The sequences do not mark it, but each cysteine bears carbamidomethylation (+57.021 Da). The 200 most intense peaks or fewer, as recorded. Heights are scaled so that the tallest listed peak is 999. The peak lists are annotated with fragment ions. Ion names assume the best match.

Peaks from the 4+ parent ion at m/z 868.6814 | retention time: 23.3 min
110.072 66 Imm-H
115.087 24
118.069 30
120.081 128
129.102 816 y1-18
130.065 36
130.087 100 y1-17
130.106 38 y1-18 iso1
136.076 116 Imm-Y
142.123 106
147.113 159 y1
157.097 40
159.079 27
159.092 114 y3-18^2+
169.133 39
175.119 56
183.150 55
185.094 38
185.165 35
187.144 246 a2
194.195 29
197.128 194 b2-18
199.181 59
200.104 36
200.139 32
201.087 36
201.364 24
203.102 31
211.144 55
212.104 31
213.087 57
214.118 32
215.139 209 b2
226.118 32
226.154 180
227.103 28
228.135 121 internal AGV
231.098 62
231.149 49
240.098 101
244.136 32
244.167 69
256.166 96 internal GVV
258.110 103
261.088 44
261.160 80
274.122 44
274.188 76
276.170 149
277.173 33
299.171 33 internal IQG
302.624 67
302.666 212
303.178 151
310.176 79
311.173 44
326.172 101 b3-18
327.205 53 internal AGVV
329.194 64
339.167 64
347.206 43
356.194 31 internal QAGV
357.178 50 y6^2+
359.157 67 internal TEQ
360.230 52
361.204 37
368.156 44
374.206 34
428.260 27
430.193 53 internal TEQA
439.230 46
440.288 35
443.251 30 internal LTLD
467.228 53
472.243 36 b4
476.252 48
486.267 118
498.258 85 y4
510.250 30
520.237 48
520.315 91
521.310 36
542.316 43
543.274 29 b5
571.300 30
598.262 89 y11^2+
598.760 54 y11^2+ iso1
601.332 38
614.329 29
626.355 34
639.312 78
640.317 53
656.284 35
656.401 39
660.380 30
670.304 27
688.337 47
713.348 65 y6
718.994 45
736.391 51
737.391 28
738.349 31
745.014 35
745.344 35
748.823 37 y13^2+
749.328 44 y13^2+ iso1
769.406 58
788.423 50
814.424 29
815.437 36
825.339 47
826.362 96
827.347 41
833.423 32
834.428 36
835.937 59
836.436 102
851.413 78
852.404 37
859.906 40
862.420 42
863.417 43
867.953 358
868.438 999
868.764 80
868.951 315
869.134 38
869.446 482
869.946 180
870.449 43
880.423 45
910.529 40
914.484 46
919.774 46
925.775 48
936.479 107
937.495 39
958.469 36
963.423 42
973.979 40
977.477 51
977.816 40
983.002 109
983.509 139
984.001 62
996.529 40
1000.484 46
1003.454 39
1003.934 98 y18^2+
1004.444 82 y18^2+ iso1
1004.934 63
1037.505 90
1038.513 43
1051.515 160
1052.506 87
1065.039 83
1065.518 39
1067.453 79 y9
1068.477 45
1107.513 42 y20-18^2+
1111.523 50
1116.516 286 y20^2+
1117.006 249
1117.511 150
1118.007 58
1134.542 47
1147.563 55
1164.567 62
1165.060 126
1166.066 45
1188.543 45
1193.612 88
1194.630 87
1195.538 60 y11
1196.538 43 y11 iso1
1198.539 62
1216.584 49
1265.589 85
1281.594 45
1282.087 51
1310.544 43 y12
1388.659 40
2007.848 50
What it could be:
1. ITEQAGVVLTLDPKPIQGDWN(deam)GAGCHTNYSTK - 90%
Chemical formula: C151H235N41O51S
Calculated monoisotopic mass: 3470.6776 Da
Explained intensity: 27%
Bonds covered: 12 of 31
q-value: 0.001
From protein: Glutamine synthetase (LOC100842712, I1J2T4)
Location: 282-313
Taxon: Brachypodium distachyon
Neutral mass: 3470.696 Da

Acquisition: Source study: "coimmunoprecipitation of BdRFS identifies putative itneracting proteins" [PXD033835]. Sample origin: Brachypodium distachyon. The sample: material: leaf; health: healthy; extract: co-immunoprecipitation eluate, in-gel trypsin digest. Proteins were proteolysed with trypsin. Fragmentation: HCD; instrument: Q Exactive HF.